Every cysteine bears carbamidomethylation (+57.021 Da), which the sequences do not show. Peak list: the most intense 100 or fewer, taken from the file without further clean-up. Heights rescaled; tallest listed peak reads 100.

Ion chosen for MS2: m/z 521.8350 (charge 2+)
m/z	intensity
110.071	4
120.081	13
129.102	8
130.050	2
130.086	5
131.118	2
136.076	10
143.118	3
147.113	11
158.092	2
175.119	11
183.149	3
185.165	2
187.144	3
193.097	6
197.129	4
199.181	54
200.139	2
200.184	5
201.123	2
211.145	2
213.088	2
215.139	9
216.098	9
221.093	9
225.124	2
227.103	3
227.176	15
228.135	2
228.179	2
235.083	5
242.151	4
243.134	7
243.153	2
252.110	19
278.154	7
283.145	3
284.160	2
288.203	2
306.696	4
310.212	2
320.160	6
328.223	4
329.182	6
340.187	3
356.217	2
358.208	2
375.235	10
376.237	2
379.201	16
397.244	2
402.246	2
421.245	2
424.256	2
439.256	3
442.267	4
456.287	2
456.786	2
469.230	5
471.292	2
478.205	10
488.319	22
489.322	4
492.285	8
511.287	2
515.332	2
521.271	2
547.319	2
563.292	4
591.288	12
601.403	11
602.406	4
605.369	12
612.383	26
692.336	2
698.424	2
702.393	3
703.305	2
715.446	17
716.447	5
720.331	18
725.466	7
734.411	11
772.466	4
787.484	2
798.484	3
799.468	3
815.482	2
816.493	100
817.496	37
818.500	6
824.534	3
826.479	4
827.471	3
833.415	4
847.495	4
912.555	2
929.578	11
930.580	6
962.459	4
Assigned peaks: 175.119 (y1 +R); 288.203 (y2 +I); 375.235 (y3 +S); 488.319 (y4 +L); 601.403 (y5 +I); 715.446 (y6 +N); 816.493 (y7 +T); 929.578 (y8 +I); 227.176 (b2 +II); 328.223 (b3 +T); 442.267 (b4 +N); 158.092 (y1-NH3); 358.208 (y3-NH3); 471.292 (y4-NH3); 698.424 (y6-NH3); 798.484 (y7-H2O); 799.468 (y7-NH3); 912.555 (y8-NH3); 456.287 (y8-H2O++); 310.212 (b3-H2O); 424.256 (b4-H2O); 199.181 (a2); 187.144 (internal IT-CO); 197.129 (internal IT-H2O); 200.139 (internal NI-CO); 201.123 (internal LS); 215.139 (internal IT); 216.098 (internal TN); 228.135 (internal NI); 329.182 (internal ITN); 200.184 (a2 isotope); 228.179 (b2 isotope); 376.237 (y3 isotope); 456.786 (y8-H2O++ isotope); 489.322 (y4 isotope); 602.406 (y5 isotope); 716.447 (y6 isotope); 817.496 (y7 isotope); 818.500 (y7 2nd isotope); 930.580 (y8 isotope)
Plausible peptides:
* IITNILSIR, firm, 99%
Modified residues: none
Share of listed intensity explained: 54%
Cleavages seen: 8 of 8
Species: Dehalobacter restrictus
Order not shown by the fragments: none

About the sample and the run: Sample species: Dehalobacter restrictus. Protease for the digest: trypsin. Instrument used: Orbitrap Exploris 480. Fragmentation used: HCD.